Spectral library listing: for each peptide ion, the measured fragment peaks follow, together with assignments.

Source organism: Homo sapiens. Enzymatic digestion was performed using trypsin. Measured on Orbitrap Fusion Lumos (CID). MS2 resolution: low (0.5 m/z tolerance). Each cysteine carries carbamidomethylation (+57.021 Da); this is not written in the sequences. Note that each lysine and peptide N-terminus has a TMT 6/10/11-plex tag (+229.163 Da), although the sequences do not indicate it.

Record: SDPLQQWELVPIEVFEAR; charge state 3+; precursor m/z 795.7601
713.6, 100 b10^2
960.5, 94 y8
664.1, 82 b9^2
961.5, 49 y8 M+1
607.5, 47 b8^2
542.9, 14 b7^2
480.9, 12 y8^2
1059.6, 10 y9
1425.8, 9 b10
898.6, 8 b6
1426.8, 8 b10 M+1
962.4, 7
770.4, 6 b5
714.4, 6
1060.6, 6 y9 M+1
750.4, 5 y6
1172.6, 4 y10
899.5, 4 b6 M+1
1173.6, 3 y10 M+1
608.3, 3
863.6, 3
932.7, 3 b14^2
432.2, 3 b2
529.0, 3
771.4, 3 b5 M+1
655.6, 3
522.3, 3 y4
1301.7, 2 y11
598.9, 2
751.4, 2 y6 M+1
891.3, 2
642.4, 2 b4
530.5, 2 y9^2
621.3, 2 y5
1006.3, 2
700.0, 2
1213.6, 2 b8
548.8, 2
744.3, 2
543.7, 2
Assignment confidence: 99%